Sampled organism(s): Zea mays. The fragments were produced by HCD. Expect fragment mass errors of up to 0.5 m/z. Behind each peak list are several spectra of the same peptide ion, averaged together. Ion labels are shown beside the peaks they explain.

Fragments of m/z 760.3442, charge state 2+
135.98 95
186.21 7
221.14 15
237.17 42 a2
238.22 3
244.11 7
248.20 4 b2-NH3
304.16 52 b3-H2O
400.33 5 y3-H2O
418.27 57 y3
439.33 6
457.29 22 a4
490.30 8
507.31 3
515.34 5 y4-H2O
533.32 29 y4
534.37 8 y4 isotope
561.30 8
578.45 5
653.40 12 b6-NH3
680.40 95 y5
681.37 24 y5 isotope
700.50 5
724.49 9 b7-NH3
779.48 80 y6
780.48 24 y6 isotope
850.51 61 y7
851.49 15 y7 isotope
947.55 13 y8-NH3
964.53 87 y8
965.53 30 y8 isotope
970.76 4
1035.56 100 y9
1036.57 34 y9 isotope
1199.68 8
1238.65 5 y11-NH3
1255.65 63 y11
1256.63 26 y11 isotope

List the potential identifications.
YTGYANAVFDQDR 99%

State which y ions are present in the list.
y3, y4, y5, y6, y7, y8, y9 and y11.